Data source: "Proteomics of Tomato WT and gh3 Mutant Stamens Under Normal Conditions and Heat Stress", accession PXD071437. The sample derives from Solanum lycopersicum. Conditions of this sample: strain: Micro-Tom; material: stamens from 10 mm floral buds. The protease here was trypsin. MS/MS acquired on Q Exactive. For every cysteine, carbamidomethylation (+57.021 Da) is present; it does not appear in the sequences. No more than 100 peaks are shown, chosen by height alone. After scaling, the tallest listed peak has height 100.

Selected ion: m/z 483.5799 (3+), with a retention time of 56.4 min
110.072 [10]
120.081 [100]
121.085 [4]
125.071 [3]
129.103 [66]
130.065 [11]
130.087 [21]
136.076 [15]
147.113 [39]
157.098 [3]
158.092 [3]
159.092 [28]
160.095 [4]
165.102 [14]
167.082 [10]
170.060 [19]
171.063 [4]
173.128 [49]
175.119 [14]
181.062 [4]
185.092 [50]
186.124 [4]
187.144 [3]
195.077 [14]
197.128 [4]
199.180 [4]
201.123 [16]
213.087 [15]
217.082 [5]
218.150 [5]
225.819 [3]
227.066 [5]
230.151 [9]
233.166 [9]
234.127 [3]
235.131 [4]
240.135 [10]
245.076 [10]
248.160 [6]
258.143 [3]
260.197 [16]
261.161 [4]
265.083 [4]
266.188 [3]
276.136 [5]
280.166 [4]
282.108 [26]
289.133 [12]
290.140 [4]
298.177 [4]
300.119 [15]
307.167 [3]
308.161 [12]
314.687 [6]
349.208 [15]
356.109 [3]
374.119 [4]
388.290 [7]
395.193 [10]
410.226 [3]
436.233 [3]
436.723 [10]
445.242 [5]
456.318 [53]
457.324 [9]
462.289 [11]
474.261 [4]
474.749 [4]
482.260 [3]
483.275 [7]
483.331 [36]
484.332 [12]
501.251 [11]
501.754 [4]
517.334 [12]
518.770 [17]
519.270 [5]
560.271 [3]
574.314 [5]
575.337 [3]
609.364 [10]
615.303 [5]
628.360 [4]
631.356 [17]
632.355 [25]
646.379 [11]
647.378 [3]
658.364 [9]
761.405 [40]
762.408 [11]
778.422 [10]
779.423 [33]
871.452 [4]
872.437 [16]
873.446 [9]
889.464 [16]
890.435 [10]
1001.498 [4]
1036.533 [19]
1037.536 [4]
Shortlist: {"DPSIFQDEEKLK": "firm"}
Mods: none
Elemental formula: C64H101N15O23
Calculated monoisotopic mass: 1447.7195 Da
Error: -1.1 ppm
Matched intensity: 58%
Bond coverage: 11 of 11
Protein: Fructokinase-2 (LOC101261091, A0A3Q7IVX9)
Location: 275-286
Annotated peaks: 147.113 y1, 260.197 y2, 388.290 y3, 517.334 y4, 646.379 y5, 761.405 y6, 889.464 y7, 1036.533 y8, 518.770 y8^2, 445.242 y11^3, 213.087 b2, 300.119 b3, 560.271 b5, 129.103 y1-H2O, 130.087 y1-NH3, 314.687 y5-H2O^2, 871.452 y7-H2O, 872.437 y7-NH3, 436.233 y7-H2O^2, 436.723 y7-NH3^2, 195.077 b2-H2O, 282.108 b3-H2O, 395.193 b4-H2O, 185.092 a2, 173.128 int. SI-CO, 201.123 int. SI, 217.082 int. DE-CO, 227.066 int. DE-H2O, 230.151 int. EK-CO, 233.166 int. IF-CO, 240.135 int. EK-H2O, 245.076 int. DE, 258.143 int. EK, 261.161 int. IF, 276.136 int. FQ, 280.166 int. PSI-H2O, 298.177 int. PSI, 356.109 int. DEE-H2O, 374.119 int. DEE, 120.081 Imm-F, 121.085 Imm-F M+1, 519.270 y8^2 M+1, 647.378 y5 M+1, 762.408 y6 M+1, 873.446 y7-NH3 M+1, 1037.536 y8 M+1